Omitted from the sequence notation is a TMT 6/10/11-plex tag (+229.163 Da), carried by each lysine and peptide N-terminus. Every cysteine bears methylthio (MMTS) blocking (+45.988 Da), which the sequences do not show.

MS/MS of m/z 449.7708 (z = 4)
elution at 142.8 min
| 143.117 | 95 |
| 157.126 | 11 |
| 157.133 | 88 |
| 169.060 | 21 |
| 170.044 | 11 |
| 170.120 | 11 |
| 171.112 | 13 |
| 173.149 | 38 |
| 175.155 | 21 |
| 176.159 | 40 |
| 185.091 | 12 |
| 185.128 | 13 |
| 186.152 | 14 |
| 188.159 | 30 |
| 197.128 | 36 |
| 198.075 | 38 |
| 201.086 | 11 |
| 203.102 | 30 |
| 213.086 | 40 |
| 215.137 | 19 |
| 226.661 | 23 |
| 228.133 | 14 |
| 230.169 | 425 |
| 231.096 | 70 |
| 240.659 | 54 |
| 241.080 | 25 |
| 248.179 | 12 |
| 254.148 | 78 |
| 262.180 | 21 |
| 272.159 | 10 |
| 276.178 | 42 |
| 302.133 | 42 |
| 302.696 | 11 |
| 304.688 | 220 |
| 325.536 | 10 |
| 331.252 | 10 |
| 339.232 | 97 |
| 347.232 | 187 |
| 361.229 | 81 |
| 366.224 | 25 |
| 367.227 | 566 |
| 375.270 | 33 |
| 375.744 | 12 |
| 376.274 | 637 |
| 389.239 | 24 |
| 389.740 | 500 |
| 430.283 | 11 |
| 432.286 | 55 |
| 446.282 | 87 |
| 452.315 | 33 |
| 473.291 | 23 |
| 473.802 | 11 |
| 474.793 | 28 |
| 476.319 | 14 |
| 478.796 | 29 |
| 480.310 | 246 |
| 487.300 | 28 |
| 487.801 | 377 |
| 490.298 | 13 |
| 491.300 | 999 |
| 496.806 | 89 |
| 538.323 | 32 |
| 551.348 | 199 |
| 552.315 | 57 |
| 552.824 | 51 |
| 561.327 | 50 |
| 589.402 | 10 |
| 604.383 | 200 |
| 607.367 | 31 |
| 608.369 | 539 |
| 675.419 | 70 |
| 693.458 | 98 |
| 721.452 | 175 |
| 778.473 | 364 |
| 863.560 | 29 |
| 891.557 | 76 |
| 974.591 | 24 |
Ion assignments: 376.274 [y1]; 491.300 [y2]; 604.383 [y3]; 302.696 [y3²⁺]; 675.419 [y4]; 367.227 [b1]; 480.310 [b2]; 240.659 [b2²⁺]; 551.348 [b3]; 276.178 [b3²⁺]; 608.369 [b4]; 304.688 [b4²⁺]; 721.452 [b5]; 361.229 [b5²⁺]; 778.473 [b6]; 389.740 [b6²⁺]; 891.557 [b7]; 446.282 [b7²⁺]; 496.806 [b8²⁺]; 561.327 [b9²⁺]; 473.291 [y2-H2O]; 974.591 [b8-H2O]; 487.801 [b8-H2O²⁺]; 339.232 [a1]; 452.315 [a2]; 693.458 [a5]; 863.560 [a7]; 143.117 [internal GL-CO]; 157.133 [internal LA-CO]; 171.112 [internal GL]; 185.128 [internal LA]; 197.128 [internal LT-H2O]; 201.086 [internal EA]; 203.102 [internal TE-CO]; 213.086 [internal TE-H2O]; 215.137 [internal LT]; 228.133 [internal GLG]; 231.096 [internal TE]; 254.148 [internal GLT-H2O]; 272.159 [internal GLT]; 302.133 [internal TEA]; 230.169 [cleaved tag]
Putative peptide: HLAGLGLTEAIDK
ID confidence: 0.99
Modified residues: only the fixed ones | Molecular formula: C75[13C]8H140N18[15N]2O23 | Matched intensity: 87% | Bonds covered: 12 of 12 | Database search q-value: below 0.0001 | Observed mass: 1795.054 Da | Order not shown by the fragments: none

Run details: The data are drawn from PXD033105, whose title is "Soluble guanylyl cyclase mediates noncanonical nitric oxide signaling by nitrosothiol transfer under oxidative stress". Organisms in this study: Mus musculus and Rattus norvegicus. Proteolysis was carried out with trypsin. MS/MS acquired on Q Exactive HF.